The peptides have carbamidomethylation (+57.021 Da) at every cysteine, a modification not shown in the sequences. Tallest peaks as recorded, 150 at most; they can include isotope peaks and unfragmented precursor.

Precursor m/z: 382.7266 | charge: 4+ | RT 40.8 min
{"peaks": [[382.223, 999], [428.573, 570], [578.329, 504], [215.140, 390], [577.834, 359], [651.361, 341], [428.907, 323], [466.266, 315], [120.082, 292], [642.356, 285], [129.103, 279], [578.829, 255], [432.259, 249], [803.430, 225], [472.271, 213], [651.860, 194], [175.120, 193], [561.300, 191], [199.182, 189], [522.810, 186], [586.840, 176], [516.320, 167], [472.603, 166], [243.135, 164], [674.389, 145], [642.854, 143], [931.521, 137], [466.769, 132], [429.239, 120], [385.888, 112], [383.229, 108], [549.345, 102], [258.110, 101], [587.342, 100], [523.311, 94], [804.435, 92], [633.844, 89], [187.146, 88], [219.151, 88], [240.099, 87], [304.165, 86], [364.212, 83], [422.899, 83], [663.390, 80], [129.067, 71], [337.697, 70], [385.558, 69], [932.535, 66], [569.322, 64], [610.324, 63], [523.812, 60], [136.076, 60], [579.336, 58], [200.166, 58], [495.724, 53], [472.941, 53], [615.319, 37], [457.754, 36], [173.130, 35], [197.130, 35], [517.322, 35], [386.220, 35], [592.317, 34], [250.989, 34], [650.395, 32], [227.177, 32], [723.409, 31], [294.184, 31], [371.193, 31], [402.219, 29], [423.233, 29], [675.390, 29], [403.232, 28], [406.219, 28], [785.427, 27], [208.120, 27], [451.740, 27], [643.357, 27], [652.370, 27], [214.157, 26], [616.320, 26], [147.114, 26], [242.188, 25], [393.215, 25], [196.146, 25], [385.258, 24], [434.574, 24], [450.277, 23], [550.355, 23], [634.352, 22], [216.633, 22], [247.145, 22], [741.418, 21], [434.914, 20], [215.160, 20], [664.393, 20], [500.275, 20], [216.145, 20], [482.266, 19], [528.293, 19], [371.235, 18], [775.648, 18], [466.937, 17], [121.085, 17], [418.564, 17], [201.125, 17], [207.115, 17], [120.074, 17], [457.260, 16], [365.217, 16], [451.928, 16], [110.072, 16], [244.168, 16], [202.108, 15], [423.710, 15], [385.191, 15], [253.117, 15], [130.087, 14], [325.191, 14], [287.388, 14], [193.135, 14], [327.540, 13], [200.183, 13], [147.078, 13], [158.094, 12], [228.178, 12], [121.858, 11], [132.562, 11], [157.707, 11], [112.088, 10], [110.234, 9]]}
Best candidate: LLEQIKELEKER
How sure: very high, 99%
Mods: none; Monoisotopic mass: 1526.8668 Da; Precursor error: +6.8 ppm; Matched intensity: 54%; Backbone bonds with an ion: 11 of 11; From protein: Desmoplakin (DSP, P15924)
Peak assignments: 112.088 = imm R-17, 158.094 = y1-17, 175.120 = y1, 199.182 = a2, 200.183 = a2 isotope, 208.120 = y3-17^2+, 215.140 = int(LE-28), 216.145 = int(LE-28) isotope, 216.633 = y3^2+, 227.177 = b2, 228.178 = b2 isotope, 240.099 = int(EQ-18), 242.188 = int(IK), 243.135 = int(LE), 258.110 = int(EQ), 304.165 = y2, 337.697 = y5^2+, 371.193 = int(LEQ), 393.215 = y6-18^2+, 402.219 = y6^2+, 432.259 = y3, 434.574 = y10^3+, 451.928 = b11^3+, 457.260 = y7-18^2+, 457.754 = y7-17^2+, 466.266 = y7^2+, 466.769 = y7^2+ isotope, 472.271 = y11^3+, 472.603 = y11^3+ isotope, 472.941 = y11^3+ 2nd isotope, 500.275 = int(KELE), 522.810 = y8^2+, 523.311 = y8^2+ isotope, 523.812 = y8^2+ 2nd isotope, 561.300 = y4, 577.834 = y9-18^2+, 578.329 = y9-17^2+, 578.829 = y9-17^2+ isotope, 586.840 = y9^2+, 587.342 = y9^2+ isotope, 642.356 = y10-18^2+, 642.854 = y10-18^2+ isotope, 643.357 = y10-18^2+ 2nd isotope, 651.361 = y10^2+, 651.860 = y10^2+ isotope, 674.389 = y5, 675.390 = y5 isotope, 785.427 = y6-18, 803.430 = y6, 804.435 = y6 isotope, 931.521 = y7

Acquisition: Sample origin: Homo sapiens. Fragment ions were generated by HCD.